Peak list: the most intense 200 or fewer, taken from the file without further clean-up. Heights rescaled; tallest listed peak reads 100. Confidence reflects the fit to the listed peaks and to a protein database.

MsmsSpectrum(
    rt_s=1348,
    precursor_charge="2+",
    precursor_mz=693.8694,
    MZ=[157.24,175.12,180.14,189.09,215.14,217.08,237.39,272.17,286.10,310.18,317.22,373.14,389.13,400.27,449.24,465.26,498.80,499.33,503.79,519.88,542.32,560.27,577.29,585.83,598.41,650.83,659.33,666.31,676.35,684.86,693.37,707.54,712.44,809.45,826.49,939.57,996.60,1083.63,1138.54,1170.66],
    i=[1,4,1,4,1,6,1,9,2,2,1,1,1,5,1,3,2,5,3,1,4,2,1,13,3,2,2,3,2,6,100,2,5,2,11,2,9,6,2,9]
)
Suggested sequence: SESSGLNNVVKPR
ID confidence: high
Molecular formula: C57H99N19O21; Monoisotopic mass: 1385.7263 Da; Mass error: -1.5 ppm; Share of listed intensity explained: 45%; Bond coverage: 11 of 12; Precursor neutral mass: 1385.724 Da; Stretches of unproven order: S1-E2
Labelled peaks: 175.12 = y1, 272.17 = y2, 400.27 = y3, 499.33 = y4, 598.41 = y5, 712.44 = y6, 826.49 = y7, 939.57 = y8, 996.60 = y9, 498.80 = y9^2+, 1083.63 = y10, 542.32 = y10^2+, 1170.66 = y11, 585.83 = y11^2+, 217.08 = b2, 809.45 = y7-17, 286.10 = b3-18, 373.14 = b4-18, 189.09 = a2, 684.86 = p-18^2+

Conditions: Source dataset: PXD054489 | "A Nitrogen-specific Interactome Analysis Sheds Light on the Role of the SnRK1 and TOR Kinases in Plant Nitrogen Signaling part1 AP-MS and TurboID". Biological source: Arabidopsis thaliana. The sample: strain: PSB-D cell culture; material: cell suspension culture cells. Digestion: trypsin. Acquisition instrument: Q Exactive.